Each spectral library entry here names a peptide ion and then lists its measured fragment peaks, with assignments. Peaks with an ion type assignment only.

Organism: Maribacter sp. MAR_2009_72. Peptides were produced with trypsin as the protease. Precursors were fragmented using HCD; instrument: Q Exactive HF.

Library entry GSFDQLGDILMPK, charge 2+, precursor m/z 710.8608
[101.07] 0.101 imm(Q)
[104.05] 0.068 imm(M)
[120.08] 1.000 imm(F)
[129.10] 0.352 y1-H2O
[130.09] 0.124 y1-NH3
[143.12] 0.072 int(LG-CO)
[145.06] 0.057 b2
[147.11] 0.190 y1
[171.11] 0.049 int(LG)
[199.18] 0.129 int(IL-CO)
[201.12] 0.097 int(DI-CO)
[207.11] 0.064 int(SF-CO)
[226.16] 0.138 y2-H2O
[227.18] 0.106 int(IL)
[229.12] 0.036 int(DI)
[235.11] 0.071 int(SF)
[242.15] 0.058 int(QL)
[244.09] 0.110 int(DQ)
[244.17] 0.820 y2
[263.10] 0.150 int(FD)
[274.12] 0.115 b3-H2O
[286.14] 0.136 int(LGD)
[350.13] 0.038 int(SFD)
[375.21] 0.246 y3
[389.15] 0.038 b4-H2O
[391.16] 0.082 int(FDQ)
[399.23] 0.109 int(LGDI)
[407.16] 0.084 b4
[488.29] 0.067 y4
[601.38] 0.085 y5
[630.29] 0.045 b6-H2O
[716.39] 0.034 y6
[773.42] 0.438 y7
[886.51] 0.227 y8
[997.54] 0.070 y9-NH3
[1014.56] 0.062 y9
[1129.59] 0.097 y10
Certainty: confident, 99%